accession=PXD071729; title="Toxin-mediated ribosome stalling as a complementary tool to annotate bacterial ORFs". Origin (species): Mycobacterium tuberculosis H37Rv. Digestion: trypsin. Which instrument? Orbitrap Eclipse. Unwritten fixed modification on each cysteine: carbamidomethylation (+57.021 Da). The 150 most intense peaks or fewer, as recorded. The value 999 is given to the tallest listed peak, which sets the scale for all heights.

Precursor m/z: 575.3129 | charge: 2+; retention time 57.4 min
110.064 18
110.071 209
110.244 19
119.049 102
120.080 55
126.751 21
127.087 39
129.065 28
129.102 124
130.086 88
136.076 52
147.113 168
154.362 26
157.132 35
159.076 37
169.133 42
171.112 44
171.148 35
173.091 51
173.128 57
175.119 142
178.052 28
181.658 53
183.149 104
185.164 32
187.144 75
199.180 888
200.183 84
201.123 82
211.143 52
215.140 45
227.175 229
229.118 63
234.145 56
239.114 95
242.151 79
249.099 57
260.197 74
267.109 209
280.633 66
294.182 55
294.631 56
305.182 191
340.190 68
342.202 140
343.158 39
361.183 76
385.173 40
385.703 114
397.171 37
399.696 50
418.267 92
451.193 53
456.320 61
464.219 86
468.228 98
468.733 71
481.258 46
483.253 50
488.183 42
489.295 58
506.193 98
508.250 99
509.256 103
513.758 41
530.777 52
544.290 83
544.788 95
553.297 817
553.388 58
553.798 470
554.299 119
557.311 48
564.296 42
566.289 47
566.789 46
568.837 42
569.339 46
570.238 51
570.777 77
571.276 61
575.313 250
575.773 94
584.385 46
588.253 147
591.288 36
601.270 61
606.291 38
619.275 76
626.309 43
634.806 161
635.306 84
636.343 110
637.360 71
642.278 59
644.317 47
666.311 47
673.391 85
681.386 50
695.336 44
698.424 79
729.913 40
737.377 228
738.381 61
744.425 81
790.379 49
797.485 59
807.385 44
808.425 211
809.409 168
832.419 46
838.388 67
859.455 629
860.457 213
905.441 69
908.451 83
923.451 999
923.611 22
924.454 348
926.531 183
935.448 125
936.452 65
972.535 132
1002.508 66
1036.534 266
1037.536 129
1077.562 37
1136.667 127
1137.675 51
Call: ILDATM(ox)AIASK
P(correct): 0.99
Could also be: none
Theoretical neutral mass: 1148.6111 Da
Error: +0.1 ppm
Explained intensity: 40%
Cleavages seen: 8 of 10
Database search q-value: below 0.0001
Protein match: HTH-type transcriptional repressor KstR (kstR, P96856)
Location: 42-52
Precursor neutral mass: 1148.611 Da
Residues whose order the peaks leave open: A4-T5, M6-A7
Identified fragments: 147.113 y(1), 234.145 y(2), 305.182 y(3), 418.267 y(4), 636.343 y(6), 808.425 y(8), 923.451 y(9), 1036.534 y(10), 227.175 b(2), 342.202 b(3), 129.102 y(1)-H2O, 130.086 y(1)-NH3, 673.391 y(7)-CH4SO, 744.425 y(8)-CH4SO, 859.455 y(9)-CH4SO, 905.441 y(9)-H2O, 972.535 y(10)-CH4SO, 199.180 a(2), 575.313 precursor 2+, 200.183 a(2) 13C, 860.457 y(9)-CH4SO 13C, 924.454 y(9) 13C, 1037.536 y(10) 13C
Further peaks fit a co-eluting peptide: GAIVNMSSVSGK (2+, m/z 575.30): 129.065 b(2), 242.151 b(3), 564.296 y(6), 695.336 y(7), 908.451 y(9)